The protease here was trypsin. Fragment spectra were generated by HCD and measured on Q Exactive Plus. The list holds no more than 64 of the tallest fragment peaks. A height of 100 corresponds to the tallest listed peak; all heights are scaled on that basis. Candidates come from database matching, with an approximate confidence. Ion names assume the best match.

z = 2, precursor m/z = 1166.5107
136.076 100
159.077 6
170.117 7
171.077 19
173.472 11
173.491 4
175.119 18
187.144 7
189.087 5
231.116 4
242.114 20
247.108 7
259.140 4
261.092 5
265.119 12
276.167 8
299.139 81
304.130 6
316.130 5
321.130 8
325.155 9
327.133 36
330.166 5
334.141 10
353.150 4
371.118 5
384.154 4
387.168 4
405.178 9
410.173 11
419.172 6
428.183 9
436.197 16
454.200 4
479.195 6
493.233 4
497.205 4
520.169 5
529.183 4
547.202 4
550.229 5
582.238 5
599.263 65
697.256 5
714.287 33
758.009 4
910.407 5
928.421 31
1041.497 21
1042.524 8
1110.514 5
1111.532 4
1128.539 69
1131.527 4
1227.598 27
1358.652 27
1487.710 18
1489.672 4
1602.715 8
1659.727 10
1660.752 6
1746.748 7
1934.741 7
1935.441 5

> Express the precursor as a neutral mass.
The calculation (m/z − 1.00728) × 2 returns 2331.007 Da.

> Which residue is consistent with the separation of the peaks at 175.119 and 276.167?
Observed difference: 101.048. Matching residue: threonine (T). Residue mass: 101.048.

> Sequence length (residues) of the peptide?
19 residues long.

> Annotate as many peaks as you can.
175.119 = y1, 276.167 = y2, 436.197 = y3, 599.263 = y4, 714.287 = y5, 928.421 = y6, 1041.497 = y7, 1128.539 = y8, 1227.598 = y9, 1358.652 = y10, 1487.710 = y11, 1602.715 = y12, 1659.727 = y13, 1746.748 = y14, 327.133 = b2, 428.183 = b3, 259.140 = y2-NH3, 419.172 = y3-NH3, 582.238 = y4-NH3, 697.256 = y5-NH3, 910.407 = y6-H2O, 1110.514 = y8-H2O, 410.173 = b3-H2O, 497.205 = b4-H2O, 299.139 = a2, 159.077 = int(SA), 171.077 = int(TS-H2O), 189.087 = int(TS), 231.116 = int(MV), 247.108 = int(YT-H2O), 261.092 = int(EM), 265.119 = int(YT), 330.166 = int(K(hib)D), 493.233 = int(K(hib)DY), 136.076 = imm. Y

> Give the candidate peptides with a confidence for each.
YYTSASGDEMVSLK(hib)DYC(cam)TR
Posterior probability: 0.90

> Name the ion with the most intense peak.
m/z 136.076 is identified as imm. Y, representing the immonium ion of tyrosine.

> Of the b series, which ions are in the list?
b2 and b3.

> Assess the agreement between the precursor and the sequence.
The calculated m/z comes out at 1166.5090, for an error of +1.4 ppm.